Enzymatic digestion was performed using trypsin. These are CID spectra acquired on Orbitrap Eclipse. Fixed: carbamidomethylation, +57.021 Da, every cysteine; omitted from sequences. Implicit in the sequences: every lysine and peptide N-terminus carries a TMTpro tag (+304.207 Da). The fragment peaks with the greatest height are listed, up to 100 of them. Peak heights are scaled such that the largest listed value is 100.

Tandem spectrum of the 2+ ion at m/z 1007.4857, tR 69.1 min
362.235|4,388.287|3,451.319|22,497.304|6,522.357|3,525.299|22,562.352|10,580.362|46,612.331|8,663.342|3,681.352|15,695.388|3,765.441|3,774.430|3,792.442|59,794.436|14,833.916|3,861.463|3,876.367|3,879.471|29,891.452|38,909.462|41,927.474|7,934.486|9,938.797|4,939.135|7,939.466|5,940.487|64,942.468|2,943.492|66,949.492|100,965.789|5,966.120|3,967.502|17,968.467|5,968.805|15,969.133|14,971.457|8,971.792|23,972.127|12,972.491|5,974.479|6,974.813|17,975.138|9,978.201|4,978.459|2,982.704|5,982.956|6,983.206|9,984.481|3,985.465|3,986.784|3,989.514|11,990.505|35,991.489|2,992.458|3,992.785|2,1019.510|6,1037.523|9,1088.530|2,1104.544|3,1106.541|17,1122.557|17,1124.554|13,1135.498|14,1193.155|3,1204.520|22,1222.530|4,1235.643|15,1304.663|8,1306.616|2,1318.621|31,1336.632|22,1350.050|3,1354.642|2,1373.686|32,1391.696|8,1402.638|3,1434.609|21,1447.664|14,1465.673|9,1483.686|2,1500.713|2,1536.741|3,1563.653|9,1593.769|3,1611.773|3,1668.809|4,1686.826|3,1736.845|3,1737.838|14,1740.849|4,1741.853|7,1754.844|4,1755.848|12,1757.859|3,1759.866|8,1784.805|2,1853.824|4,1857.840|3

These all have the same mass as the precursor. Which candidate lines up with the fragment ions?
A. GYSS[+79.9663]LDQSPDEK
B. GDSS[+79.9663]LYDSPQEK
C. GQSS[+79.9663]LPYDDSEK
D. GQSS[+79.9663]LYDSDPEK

A fits best. Totals of matched b and y ions: 15 for A, 5 for B, 5 for C and 9 for D.

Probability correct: 99%
Assignments: {"792.442": "y4", "580.362": "y2", "909.462": "b6-H3PO4", "990.505": "y6-NH3", "879.471": "y5", "1336.632": "b10-H3PO4", "1204.520": "b8-H2O", "525.299": "b2", "451.319": "y1", "1434.609": "b10", "1122.557": "y7", "1235.643": "y8", "681.352": "b4-H3PO4", "794.436": "b5-H3PO4", "1135.498": "b7", "1124.554": "b8-H3PO4", "989.514": "y6-H2O", "562.352": "y2-H2O", "1563.653": "b11", "1465.673": "b11-H3PO4", "1037.523": "b7-H3PO4", "612.331": "b3", "1391.696": "y10-H3PO4", "1304.663": "y9-H3PO4", "497.304": "a2", "362.235": "b1", "1222.530": "b8", "695.388": "y3", "1402.638": "y9", "1104.544": "y7-H2O", "861.463": "y5-H2O", "774.430": "y4-H2O"}